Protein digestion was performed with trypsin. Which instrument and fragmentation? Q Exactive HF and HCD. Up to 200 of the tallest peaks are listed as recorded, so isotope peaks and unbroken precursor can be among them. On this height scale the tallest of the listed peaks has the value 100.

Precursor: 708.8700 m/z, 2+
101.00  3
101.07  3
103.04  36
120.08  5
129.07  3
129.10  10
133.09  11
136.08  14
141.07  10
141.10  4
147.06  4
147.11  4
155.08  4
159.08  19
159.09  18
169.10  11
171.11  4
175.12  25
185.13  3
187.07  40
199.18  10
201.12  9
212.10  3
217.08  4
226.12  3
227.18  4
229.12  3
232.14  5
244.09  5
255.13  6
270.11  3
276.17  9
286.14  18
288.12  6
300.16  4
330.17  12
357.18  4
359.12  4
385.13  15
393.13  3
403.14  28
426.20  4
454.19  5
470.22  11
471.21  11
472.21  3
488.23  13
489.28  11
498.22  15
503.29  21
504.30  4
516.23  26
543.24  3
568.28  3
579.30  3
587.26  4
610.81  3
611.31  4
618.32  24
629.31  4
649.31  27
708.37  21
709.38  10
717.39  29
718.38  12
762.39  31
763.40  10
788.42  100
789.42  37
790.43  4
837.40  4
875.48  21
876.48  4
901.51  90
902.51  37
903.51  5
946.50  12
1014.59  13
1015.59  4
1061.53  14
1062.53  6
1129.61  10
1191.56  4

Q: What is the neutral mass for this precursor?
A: From (m/z − 1.00728) × 2 we get 1415.725 Da.

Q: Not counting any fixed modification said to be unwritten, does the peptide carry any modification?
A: No modification to report.

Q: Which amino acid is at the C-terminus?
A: R, arginine.

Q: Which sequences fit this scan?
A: GETDIIAVDNLTR [99%]

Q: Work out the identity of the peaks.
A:
159.08 → a2
171.11 → internal AV
175.12 → y1
185.13 → internal IA
187.07 → b2
199.18 → internal II-CO
201.12 → internal DI-CO
217.08 → internal TD
227.18 → internal II
229.12 → internal DI
270.11 → b3-H2O
276.17 → y2
286.14 → internal AVD
288.12 → b3
330.17 → internal TDI
385.13 → b4-H2O
403.14 → b4
488.23 → a5
498.22 → b5-H2O
503.29 → y4
504.30 → y4 M+1
516.23 → b5
611.31 → b6-H2O
618.32 → y5
629.31 → b6
717.39 → y6
788.42 → y7
789.42 → y7 M+1
790.43 → y7 M+2
901.51 → y8
902.51 → y8 M+1
903.51 → y8 M+2
1014.59 → y9
1129.61 → y10

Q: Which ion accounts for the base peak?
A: The signal at m/z 788.42 corresponds to y7, namely the last 7 residues (AVDNLTR), charge 1+.

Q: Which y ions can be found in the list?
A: y1, y2, y4, y5, y6, y7, y8, y9 and y10.